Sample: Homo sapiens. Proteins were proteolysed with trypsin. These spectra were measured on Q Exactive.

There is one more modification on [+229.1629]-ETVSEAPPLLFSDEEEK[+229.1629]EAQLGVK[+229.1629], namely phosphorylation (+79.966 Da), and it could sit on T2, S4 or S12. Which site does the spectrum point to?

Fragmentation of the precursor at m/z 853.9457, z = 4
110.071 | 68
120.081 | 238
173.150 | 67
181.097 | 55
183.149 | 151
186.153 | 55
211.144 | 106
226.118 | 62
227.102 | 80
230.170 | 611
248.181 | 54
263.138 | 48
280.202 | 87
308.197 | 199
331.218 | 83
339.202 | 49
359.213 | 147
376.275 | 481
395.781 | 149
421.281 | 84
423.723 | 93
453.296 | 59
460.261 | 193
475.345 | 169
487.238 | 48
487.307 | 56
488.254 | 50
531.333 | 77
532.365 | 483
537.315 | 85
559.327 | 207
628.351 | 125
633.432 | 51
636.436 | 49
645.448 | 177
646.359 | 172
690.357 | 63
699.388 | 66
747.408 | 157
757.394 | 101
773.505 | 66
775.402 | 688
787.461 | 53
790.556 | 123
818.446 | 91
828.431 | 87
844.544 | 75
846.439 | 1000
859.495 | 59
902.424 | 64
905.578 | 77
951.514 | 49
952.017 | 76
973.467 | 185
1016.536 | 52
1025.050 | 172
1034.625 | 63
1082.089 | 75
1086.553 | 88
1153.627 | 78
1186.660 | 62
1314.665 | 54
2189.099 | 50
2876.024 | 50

Supporting ion data: b4 at 646.359, b5 at 775.402 and b6 at 846.439. Fit: S12, not S4. When tested against b3 at 559.327, b5 at 775.402 and b6 at 846.439, the placement at S12 holds and the placement at T2 does not. Answer: S12 ([+229.1629]-ETVSEAPPLLFS[+79.9663]DEEEK[+229.1629]EAQLGVK[+229.1629]).

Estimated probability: 0.99
Peak annotations: b6 = 846.439; b5 = 775.402; cleaved tag = 230.170; y3 = 532.365; y1 = 376.275; imm. F = 120.081; b3 = 559.327; int. PPL = 308.197; b2 = 460.261; y4 = 645.448; b4 = 646.359; y14-H3PO4++ = 1025.050; y2 = 475.345; a5 = 747.408; int. PL-CO = 183.149; b1 = 359.213; b4-H2O = 628.351; int. PL = 211.144; b5-H2O = 757.394; a6 = 818.446; b6-H2O = 828.431; int. PPLL = 421.281; a1 = 331.218; b9 = 1153.627; a3 = 531.333; y13-H3PO4++ isotope = 952.017; y6 = 844.544; y5 = 773.505; y17-H3PO4++ = 1186.660; y11++ = 859.495; int. EK[+229.1629] = 487.307; y13-H3PO4++ = 951.514